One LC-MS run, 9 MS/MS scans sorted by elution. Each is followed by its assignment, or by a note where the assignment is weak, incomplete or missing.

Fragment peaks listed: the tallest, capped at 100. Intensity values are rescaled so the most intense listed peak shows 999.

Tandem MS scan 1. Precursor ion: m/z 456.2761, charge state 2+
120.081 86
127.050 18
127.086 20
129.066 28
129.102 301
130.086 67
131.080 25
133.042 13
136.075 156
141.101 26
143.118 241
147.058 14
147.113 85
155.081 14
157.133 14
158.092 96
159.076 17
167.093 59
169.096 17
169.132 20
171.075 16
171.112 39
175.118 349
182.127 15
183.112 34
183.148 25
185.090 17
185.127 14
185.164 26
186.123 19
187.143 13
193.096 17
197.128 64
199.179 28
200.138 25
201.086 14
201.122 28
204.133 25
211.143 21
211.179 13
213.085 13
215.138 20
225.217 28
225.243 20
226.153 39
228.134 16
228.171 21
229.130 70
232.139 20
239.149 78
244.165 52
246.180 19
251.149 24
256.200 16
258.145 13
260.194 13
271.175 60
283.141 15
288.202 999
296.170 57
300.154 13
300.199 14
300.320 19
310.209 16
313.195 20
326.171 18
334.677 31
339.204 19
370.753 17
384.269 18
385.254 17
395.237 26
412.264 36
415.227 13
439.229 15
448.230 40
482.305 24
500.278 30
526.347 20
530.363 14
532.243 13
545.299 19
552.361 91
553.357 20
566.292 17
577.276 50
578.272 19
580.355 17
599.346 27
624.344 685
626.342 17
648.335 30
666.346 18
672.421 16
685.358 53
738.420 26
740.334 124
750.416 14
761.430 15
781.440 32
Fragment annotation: nothing assigned
Best match: unidentified

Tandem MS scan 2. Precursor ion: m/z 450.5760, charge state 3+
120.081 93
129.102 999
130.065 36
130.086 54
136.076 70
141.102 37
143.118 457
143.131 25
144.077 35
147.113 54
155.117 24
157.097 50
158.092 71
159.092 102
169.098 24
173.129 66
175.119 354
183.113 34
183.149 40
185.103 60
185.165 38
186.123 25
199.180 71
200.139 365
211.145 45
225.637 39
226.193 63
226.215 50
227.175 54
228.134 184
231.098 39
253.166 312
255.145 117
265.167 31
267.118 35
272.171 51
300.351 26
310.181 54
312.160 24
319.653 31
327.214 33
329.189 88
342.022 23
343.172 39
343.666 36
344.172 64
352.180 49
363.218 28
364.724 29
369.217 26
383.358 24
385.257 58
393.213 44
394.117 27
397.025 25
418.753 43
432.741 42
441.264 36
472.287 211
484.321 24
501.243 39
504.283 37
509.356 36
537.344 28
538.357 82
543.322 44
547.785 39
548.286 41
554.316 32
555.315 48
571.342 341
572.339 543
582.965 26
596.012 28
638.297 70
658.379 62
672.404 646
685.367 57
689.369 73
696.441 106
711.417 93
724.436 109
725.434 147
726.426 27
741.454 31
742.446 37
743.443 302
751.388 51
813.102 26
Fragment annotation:
175.119  y1 +R
329.189  y3 +PG
501.243  y4 +D[+57.0215]
638.297  y5 +H
319.653  y5^2
751.388  y6 +I
432.741  y7^2 +I
547.785  y9^2 +TE
157.097  b2 +GV
158.092  y1-NH3
312.160  y3-NH3
129.102  a2
548.286  y9^2 M+1
Best match: GVVTEIIHD[+57.0215]PGR, favoured, 65%; else GVVTEIIH[+57.0215]DPGR, outside chance, 5%
Localization is not certain.

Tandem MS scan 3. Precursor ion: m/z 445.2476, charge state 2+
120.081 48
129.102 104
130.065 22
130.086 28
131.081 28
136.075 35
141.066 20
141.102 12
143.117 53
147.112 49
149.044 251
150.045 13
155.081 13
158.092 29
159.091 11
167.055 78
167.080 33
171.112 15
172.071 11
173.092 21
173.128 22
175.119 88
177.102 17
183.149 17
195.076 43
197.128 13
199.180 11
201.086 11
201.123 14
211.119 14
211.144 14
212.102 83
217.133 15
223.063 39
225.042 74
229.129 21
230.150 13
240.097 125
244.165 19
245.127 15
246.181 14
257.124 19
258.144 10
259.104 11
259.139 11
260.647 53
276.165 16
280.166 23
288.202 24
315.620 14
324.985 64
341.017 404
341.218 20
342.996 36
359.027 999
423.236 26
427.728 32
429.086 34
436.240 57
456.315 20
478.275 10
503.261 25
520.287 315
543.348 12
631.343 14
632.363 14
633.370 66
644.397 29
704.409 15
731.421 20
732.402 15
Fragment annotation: nothing assigned
Best match: no peptide assigned

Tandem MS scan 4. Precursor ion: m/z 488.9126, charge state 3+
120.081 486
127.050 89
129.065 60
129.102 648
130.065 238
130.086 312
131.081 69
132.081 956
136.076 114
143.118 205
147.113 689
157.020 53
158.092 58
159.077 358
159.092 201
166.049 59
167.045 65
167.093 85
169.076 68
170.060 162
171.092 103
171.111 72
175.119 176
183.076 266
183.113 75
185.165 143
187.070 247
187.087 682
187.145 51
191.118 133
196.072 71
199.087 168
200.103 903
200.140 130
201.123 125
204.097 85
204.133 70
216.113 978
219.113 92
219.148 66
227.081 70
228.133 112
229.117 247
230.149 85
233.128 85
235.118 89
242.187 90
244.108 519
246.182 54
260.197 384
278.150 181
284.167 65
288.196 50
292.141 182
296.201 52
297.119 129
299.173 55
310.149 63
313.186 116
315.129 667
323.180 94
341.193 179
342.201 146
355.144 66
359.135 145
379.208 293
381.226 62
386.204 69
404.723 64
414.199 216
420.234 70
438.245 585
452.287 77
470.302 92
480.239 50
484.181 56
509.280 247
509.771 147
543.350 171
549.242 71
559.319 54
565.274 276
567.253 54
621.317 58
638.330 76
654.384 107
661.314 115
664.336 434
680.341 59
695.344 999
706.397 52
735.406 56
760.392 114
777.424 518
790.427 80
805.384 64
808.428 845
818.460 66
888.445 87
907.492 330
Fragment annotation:
147.113  y1 +K
341.193  y2 +H[+57.0215]
438.245  y3 +P
509.280  y4 +A
638.330  y5 +E
695.344  y6 +G
808.428  y7 +L
404.723  y7^2
907.492  y8 +V
244.108  b2 +GW
359.135  b3 +D
129.102  y1-H2O
130.086  y1-NH3
323.180  y2-H2O
420.234  y3-H2O
790.427  y7-H2O
509.771  y9-NH3^2
216.113  a2
299.173  int AQV
315.129  int DAQ
414.199  int DAQV
159.092  W immonium
Best match: GWDAQVLGEAPH[+57.0215]K, favoured, 75%

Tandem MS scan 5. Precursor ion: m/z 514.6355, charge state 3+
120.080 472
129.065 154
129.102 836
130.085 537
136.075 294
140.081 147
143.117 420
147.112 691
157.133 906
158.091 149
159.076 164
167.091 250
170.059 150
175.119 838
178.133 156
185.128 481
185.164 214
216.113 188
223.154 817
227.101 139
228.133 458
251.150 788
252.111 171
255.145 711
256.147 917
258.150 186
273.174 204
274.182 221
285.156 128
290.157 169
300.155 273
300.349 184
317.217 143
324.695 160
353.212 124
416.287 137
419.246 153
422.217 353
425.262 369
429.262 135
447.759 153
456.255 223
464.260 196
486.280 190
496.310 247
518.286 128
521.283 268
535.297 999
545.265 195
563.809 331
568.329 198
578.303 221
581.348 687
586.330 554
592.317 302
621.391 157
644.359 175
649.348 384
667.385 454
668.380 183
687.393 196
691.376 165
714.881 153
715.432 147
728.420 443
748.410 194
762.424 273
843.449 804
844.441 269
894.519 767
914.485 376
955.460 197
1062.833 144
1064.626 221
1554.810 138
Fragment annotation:
147.112  y1 +K
317.217  y3 +AV
416.287  y4 +V
667.385  y6 +GH[+57.0215]
419.246  y8^2 +GL
894.519  y9 +G
447.759  y9^2
1064.626  y11 +GL
568.329  y12^2 +A
251.150  b2 +HL
535.297  b6
324.695  b7^2 +L
762.424  b9 +GG
563.809  b12^2 +LGH[+57.0215]
129.102  y1-H2O
130.085  y1-NH3
290.157  b3-H2O
687.393  b8-H2O
223.154  a2
228.133  int GVA
285.156  int GVAG
422.217  int GLGH[+57.0215]
464.260  int LGH[+57.0215]V
Best match: HLGVAGLGGLGH[+57.0215]VAVK, favoured, 75%

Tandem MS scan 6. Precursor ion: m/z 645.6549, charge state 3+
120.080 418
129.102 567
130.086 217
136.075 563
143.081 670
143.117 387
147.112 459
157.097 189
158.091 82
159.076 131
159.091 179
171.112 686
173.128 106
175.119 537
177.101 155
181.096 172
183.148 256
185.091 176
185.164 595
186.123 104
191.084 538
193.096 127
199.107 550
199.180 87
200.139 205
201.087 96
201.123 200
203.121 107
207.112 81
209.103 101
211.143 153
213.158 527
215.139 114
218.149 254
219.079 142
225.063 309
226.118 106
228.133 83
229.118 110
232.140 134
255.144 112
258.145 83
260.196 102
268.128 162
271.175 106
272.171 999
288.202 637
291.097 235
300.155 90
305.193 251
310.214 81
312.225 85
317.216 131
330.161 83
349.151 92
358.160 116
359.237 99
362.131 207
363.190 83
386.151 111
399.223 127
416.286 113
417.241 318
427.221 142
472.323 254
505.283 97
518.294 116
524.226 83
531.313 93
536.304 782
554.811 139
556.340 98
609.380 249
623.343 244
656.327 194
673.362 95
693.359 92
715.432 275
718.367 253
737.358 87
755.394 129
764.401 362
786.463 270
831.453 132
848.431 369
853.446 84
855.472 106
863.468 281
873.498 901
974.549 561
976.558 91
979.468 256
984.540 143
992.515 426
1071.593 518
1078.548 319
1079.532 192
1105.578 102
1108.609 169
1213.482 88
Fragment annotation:
175.119  y1 +R
288.202  y2 +L
359.237  y3 +A
472.323  y4 +I
609.380  y5 +H
305.193  y5^2
1108.609  y11
554.811  y11^2
623.343  y12^2 +H
291.097  b2 +[+27.9949]-FD
362.131  b3 +A
1213.482  b12
158.091  y1-NH3
271.175  y2-NH3
120.080  F immonium
Best match: [+27.9949]-FDAEQAHGANSGIHIALR, probable, 85%
Theoretical neutral mass: 1933.9395 Da
Error: +1.8 ppm
Backbone bonds with an ion: 10 of 17
Order taken from the database: F1-D2, E4-A6, G8-G12

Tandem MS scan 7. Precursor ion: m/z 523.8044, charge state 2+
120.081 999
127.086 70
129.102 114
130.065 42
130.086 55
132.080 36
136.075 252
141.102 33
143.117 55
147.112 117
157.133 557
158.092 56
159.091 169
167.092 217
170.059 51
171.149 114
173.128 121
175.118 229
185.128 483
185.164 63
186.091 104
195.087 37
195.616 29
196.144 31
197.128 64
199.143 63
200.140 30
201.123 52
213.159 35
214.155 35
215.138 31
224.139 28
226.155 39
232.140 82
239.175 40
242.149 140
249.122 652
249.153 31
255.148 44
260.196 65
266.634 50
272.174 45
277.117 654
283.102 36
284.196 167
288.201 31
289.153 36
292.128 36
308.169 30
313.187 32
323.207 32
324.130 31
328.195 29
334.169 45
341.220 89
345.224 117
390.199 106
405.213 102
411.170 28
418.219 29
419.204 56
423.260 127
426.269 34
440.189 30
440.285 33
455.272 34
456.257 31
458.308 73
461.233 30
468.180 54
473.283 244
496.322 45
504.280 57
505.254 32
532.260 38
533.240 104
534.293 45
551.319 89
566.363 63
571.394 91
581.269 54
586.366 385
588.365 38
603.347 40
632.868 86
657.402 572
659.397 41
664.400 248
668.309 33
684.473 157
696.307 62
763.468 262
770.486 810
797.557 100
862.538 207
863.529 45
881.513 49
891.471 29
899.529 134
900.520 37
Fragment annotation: nothing assigned
Best match: no reliable match

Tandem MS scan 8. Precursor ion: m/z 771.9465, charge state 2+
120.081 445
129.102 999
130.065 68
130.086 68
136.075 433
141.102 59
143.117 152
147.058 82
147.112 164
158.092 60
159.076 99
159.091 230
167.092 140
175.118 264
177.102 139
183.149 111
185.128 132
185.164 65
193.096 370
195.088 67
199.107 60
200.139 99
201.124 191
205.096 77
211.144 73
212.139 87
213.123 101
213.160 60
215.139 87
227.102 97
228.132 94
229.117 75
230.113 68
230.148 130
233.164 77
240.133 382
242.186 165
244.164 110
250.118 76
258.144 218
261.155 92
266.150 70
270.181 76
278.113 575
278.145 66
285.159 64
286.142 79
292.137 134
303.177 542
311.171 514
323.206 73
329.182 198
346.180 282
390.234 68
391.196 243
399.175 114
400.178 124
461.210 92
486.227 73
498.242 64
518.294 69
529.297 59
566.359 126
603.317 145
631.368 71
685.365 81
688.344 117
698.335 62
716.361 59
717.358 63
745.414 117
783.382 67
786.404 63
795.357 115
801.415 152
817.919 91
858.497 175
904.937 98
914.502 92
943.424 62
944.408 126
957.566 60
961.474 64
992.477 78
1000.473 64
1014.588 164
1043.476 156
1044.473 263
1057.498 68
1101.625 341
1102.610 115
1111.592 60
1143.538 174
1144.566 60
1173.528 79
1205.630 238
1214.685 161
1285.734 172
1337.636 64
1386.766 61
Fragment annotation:
147.112  y1 +K
390.234  y4 +GSV
518.294  y5 +Q
631.368  y6 +L
745.414  y7 +N
858.497  y8 +L
957.566  y9 +V
1014.588  y10 +G
1101.625  y11 +S
1214.685  y12 +L
1285.734  y13 +A
1386.766  y14 +T
258.144  b2 +[+57.0215]-VT
329.182  b3 +A
529.297  b5 +LS
130.086  y1-NH3
240.133  b2-H2O
311.171  b3-H2O
129.102  a1
230.148  a2
270.181  int GVL
Best match: [+57.0215]-VTALSGVLNLQGSVK, favoured, 70%

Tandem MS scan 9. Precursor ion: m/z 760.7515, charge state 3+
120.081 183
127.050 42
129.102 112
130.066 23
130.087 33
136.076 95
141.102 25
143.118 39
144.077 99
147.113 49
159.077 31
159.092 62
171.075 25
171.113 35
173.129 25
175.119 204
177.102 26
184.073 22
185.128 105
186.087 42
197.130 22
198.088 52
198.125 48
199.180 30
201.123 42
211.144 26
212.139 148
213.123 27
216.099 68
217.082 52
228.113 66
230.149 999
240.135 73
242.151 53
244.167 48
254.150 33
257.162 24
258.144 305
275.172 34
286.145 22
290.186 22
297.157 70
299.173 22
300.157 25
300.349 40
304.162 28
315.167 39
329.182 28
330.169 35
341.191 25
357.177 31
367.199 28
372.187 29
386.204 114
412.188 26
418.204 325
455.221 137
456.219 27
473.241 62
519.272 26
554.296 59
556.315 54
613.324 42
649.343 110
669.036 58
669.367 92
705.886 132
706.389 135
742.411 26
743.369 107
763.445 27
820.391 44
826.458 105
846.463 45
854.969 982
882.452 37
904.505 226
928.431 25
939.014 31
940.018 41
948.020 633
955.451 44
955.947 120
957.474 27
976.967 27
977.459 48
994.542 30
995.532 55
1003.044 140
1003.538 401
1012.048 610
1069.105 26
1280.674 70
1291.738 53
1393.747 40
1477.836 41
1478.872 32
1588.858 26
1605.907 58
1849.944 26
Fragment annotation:
175.119  y1 +R
304.162  y2 +E
418.204  y3 +N
743.369  y6 +PLD
372.187  y6^2
556.315  y9^2 +VLR
649.343  y11^2 +GE
705.886  y12^2 +I
826.458  y14^2 +QI
854.969  y15^2 +G
904.505  y16^2 +V
948.020  y17^2 +S
1012.048  y18^2 +Q
258.144  b2 +[+57.0215]-SL
386.204  b3 +Q
994.542  y8-H2O
995.532  y8-NH3
1393.747  y12-NH3
846.463  y15-NH3^2
939.014  y17-H2O^2
1003.044  y18-H2O^2
1003.538  y18-NH3^2
240.135  b2-H2O
455.221  b4-H2O
554.296  b5-H2O
230.149  a2
143.118  int IG-CO
171.113  int IG
186.087  int GQ
198.088  int QS-H2O
211.144  int PL
216.099  int QS
242.151  int LQ
297.157  int QSV-H2O
299.173  int GQI
300.157  int IGE
315.167  int QSV
329.182  int LQS
706.389  y12^2 M+1
Best match: [+57.0215]-SLQSVGQIIGEVLRPLDNER, favoured, 70%

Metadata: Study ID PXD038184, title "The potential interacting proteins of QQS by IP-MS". organism=Arabidopsis thaliana. The study looks for proteins that interact with QQS during Arabidopsis pollen development. Anther proteins from wild type and from plants overexpressing tagged QQS (35S:QQS-Flag or 35S:QQS-GFP) at flower stages 12-15 were immunoprecipitated with anti-Flag or GFP-Trap beads and analysed by mass spectrometry. Recorded for this sample: material: anthers; time: flower stage 12-15; extract: immunoprecipitate. The enzyme used for digestion was trypsin. Instrument used: LTQ. Fragmentation used: HCD.